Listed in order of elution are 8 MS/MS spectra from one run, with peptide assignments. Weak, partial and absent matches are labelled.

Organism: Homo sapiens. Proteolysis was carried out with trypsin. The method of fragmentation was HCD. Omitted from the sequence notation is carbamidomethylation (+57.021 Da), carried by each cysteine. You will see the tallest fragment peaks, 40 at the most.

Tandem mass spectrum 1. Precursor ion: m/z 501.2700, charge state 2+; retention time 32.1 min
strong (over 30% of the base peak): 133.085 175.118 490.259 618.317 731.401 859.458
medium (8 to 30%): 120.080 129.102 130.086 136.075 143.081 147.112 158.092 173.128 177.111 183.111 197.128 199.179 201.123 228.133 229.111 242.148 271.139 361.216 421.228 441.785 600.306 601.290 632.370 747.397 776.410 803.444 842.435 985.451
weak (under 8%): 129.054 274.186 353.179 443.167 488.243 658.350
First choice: (carb)-VQIQESVR
Est. probability: 99%
Peak labels:
m/z 731.40: y6+
m/z 618.32: y5+
m/z 175.12: y1+
m/z 490.26: y4+
m/z 859.46: y7+
m/z 421.23: y7-H2O++
m/z 271.14: b2+
m/z 361.22: y3+
m/z 143.08: b1+
m/z 842.44: y7-NH3+
m/z 601.29: y5-NH3+
m/z 242.15: int. QI
m/z 158.09: y1-NH3+
m/z 600.31: y5-H2O+
m/z 274.19: y2+

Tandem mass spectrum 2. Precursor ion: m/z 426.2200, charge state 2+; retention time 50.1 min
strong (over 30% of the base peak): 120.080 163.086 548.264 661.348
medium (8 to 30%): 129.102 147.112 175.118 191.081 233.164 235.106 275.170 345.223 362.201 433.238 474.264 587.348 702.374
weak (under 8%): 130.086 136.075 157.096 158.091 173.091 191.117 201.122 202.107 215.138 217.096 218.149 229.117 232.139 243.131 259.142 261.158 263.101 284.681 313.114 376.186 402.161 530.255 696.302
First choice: (carb)-FLDASGAK
Est. probability: 90%
Peak labels:
m/z 120.08: F immonium
m/z 548.26: y6+
m/z 661.35: y7+
m/z 163.09: a1+
m/z 191.08: b1+
m/z 433.24: y5+
m/z 129.10: y1-H2O+
m/z 362.20: y4+
m/z 147.11: y1+
m/z 275.17: y3+
m/z 218.15: y2+
m/z 130.09: y1-NH3+
m/z 201.12: y2-NH3+
m/z 229.12: int. LD
m/z 530.26: y6-H2O+
m/z 173.09: y4-NH3++

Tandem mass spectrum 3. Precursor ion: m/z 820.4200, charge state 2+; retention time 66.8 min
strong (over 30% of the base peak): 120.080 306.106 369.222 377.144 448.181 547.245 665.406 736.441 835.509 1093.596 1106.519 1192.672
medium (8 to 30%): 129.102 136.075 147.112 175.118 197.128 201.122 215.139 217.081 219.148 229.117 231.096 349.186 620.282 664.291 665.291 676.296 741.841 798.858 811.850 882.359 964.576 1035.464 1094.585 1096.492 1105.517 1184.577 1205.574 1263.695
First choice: (carb)-DFAAVEEVAPAKPPR
Est. probability: 99%
Peak labels:
m/z 377.14: b3+
m/z 1093.60: y10+
m/z 448.18: b4+
m/z 369.22: y3+
m/z 665.41: y6+
m/z 120.08: F immonium
m/z 736.44: y7+
m/z 306.11: b2+
m/z 1192.67: y11+
m/z 835.51: y8+
m/z 547.25: b5+
m/z 175.12: y1+
m/z 1263.70: y12+
m/z 201.12: int. VE-CO
m/z 676.30: b6+
m/z 229.12: int. VE

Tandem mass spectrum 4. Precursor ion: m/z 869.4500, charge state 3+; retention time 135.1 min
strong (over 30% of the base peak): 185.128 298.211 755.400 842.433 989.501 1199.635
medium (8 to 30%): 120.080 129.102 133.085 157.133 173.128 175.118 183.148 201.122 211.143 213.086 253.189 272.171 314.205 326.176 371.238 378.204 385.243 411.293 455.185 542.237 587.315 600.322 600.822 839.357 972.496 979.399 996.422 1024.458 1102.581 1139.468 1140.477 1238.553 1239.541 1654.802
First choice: AILLPDLSEPNNEPLFSPASEVPR via the M+1 peak
Est. probability: 45%
Other contenders: AILLPDLSEPNN(deam)EPLFSPASEVPR, probability 25%; AILLPDLSEPN(deam)NEPLFSPASEVPR, probability 25%
Peak labels for the first candidate:
m/z 298.21: b3+
m/z 1199.64: y11+
m/z 755.40: y7+
m/z 842.43: y8+
m/z 185.13: b2+
m/z 989.50: y9+
m/z 157.13: a2+
m/z 183.15: int. LP-CO
m/z 272.17: y2+
m/z 455.19: int. EPNN
m/z 201.12: int. LS
m/z 120.08: F immonium
m/z 211.14: int. LP
m/z 378.20: y7++
m/z 411.29: b4+
m/z 213.09: int. PD
m/z 371.24: y3+
m/z 600.82: y11++ M+1
m/z 173.13: int. LS-CO
m/z 600.32: y11++
m/z 1102.58: y10+
m/z 587.32: y5+
m/z 175.12: y1+

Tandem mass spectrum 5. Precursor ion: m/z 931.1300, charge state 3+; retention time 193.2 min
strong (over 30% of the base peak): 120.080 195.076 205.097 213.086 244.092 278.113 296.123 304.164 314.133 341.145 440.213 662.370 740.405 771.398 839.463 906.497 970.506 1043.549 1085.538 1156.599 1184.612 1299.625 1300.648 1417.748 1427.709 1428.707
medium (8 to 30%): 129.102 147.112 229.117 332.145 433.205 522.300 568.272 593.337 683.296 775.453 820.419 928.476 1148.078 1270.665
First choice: ETTFPDQVQDLVFNLHMILSDTVK via the M+1 peak
Est. probability: 80%
Peak labels:
m/z 120.08: F immonium
m/z 314.13: b3-H2O+
m/z 1156.60: y20++
m/z 341.15: int. PDQ
m/z 1417.75: y12+
m/z 213.09: b2-H2O+
m/z 1043.55: y9+
m/z 906.50: y8+
m/z 440.21: int. PDQV
m/z 662.37: y6+
m/z 147.11: y1+
m/z 820.42: y21+++
m/z 928.48: y16-NH3++
m/z 129.10: y1-H2O+
m/z 332.15: b3+
m/z 1270.67: y11+
m/z 775.45: y7+
m/z 683.30: int. PDQVQD
m/z 1148.08: y20-NH3++
m/z 568.27: int. PDQVQ

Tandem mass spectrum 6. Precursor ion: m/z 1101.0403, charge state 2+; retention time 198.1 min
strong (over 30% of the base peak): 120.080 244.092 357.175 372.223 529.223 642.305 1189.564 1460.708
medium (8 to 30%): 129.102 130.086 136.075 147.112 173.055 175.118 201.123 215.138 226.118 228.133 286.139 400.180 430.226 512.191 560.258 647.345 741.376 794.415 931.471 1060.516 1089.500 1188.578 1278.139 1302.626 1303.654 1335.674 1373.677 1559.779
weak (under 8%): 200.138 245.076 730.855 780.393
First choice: (carb)-ELNELVSAIEEHFFQPQK
Est. probability: 99%
Peak labels:
m/z 529.22: b4+
m/z 1460.71: y12+
m/z 357.18: int. LNE
m/z 372.22: y3+
m/z 120.08: F immonium
m/z 642.31: b5+
m/z 1189.56: y9+
m/z 244.09: int. NE
m/z 931.47: y7+
m/z 129.10: y1-H2O+
m/z 226.12: int. QP
m/z 1373.68: y11+
m/z 400.18: b3+
m/z 173.06: b1+
m/z 1559.78: y13+
m/z 228.13: int. LN
m/z 147.11: y1+
m/z 1060.52: y8+
m/z 794.42: y6+
m/z 560.26: int. HFFQ
m/z 741.38: b6+
m/z 647.35: y5+
m/z 286.14: b2+
m/z 512.19: b4-NH3+
m/z 130.09: y1-NH3+
m/z 780.39: y13++
m/z 730.86: y12++
m/z 200.14: int. LN-CO

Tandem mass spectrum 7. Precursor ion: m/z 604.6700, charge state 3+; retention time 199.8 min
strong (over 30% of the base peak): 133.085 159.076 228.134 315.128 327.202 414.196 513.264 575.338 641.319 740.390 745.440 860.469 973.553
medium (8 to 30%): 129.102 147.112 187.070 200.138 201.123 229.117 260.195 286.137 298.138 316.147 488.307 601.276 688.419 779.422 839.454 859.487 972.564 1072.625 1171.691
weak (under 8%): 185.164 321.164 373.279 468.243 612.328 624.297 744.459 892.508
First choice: DAQVVQVVLDGLSN(deam)ILK
Est. probability: 99%
Peak labels:
m/z 860.47: y8+
m/z 973.55: y9+
m/z 745.44: y7+
m/z 740.39: b7+
m/z 414.20: b4+
m/z 315.13: b3+
m/z 513.26: b5+
m/z 327.20: int. QVV
m/z 641.32: b6+
m/z 159.08: a2+
m/z 228.13: int. QV
m/z 575.34: y5+
m/z 187.07: b2+
m/z 229.12: int. LD
m/z 201.12: int. LS
m/z 147.11: y1+
m/z 488.31: y4+
m/z 286.14: int. LDG
m/z 129.10: y1-H2O+
m/z 1072.63: y10+
m/z 316.15: int. LSN(deam)
m/z 200.14: int. QV-CO
m/z 688.42: y6+
m/z 260.20: y2+
m/z 1171.69: y11+
m/z 298.14: int. LSN(deam)-H2O
m/z 839.45: b8+
m/z 373.28: y3+
m/z 624.30: b6-NH3+

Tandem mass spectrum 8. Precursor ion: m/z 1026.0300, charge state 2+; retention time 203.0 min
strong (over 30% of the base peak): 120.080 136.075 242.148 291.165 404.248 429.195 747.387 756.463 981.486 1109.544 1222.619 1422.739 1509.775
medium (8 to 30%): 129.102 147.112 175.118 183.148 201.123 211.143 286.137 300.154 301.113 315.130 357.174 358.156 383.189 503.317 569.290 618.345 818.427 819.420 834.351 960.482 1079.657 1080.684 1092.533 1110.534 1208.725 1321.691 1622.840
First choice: IQDALSTVLQYAEDVLSGK via the M+1 peak
Est. probability: 55%
Other contenders: IQ(deam)DALSTVLQYAEDVLSGK, probability 30%
Either deamidation, or the instrument picked a heavier isotope.
Peak labels for the first candidate:
m/z 1222.62: y11+
m/z 1509.78: y14+
m/z 981.49: y9+
m/z 291.17: y3+
m/z 1109.54: y10+
m/z 747.39: y7+
m/z 1422.74: y13+
m/z 404.25: y4+
m/z 136.08: Y immonium
m/z 242.15: b2+
m/z 357.17: b3+
m/z 618.35: y6+
m/z 818.43: y8+
m/z 129.10: y1-H2O+
m/z 1622.84: y15+
m/z 300.15: int. DAL
m/z 201.12: int. LS
m/z 147.11: y1+
m/z 1321.69: y12+
m/z 503.32: y5+
m/z 960.48: y18-NH3++
m/z 315.13: int. QDA